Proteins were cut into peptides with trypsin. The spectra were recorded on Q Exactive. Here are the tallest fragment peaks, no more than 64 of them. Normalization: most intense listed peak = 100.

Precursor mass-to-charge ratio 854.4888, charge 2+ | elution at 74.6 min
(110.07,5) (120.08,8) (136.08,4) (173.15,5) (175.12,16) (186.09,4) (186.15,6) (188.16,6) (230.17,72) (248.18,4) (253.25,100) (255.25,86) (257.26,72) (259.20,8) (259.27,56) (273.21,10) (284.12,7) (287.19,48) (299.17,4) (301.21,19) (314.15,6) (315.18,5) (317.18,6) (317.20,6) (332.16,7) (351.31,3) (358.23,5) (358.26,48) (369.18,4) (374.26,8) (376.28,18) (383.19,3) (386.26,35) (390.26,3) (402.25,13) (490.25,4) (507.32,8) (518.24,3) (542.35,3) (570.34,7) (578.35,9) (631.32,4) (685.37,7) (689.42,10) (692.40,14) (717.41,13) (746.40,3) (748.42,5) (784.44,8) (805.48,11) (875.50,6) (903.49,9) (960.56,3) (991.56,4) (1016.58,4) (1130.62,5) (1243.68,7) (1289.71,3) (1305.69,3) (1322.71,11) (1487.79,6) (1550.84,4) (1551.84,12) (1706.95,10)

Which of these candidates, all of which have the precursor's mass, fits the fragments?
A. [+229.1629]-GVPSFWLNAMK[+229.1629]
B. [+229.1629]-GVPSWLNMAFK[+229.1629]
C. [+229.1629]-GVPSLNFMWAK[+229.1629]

Option A, [+229.1629]-GVPSFWLNAMK[+229.1629]. Matched b and y ions: 14 for A, 5 for B and 5 for C.

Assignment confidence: 99%
Interpreted peaks: [(376.28, "y1"), (507.32, "y2"), (578.35, "y3"), (692.40, "y4"), (805.48, "y5"), (991.56, "y6"), (1322.71, "y9"), (287.19, "b1"), (386.26, "b2"), (570.34, "b4"), (717.41, "b5"), (903.49, "b6"), (1016.58, "b7"), (1130.62, "b8"), (1305.69, "y9-NH3"), (259.20, "a1"), (358.26, "a2"), (542.35, "a4"), (689.42, "a5"), (875.50, "a6"), (299.17, "int. LNA"), (314.15, "int. PSF-H2O"), (332.16, "int. PSF"), (518.24, "int. PSFW"), (631.32, "int. PSFWL"), (120.08, "imm(F)"), (230.17, "cleaved tag")]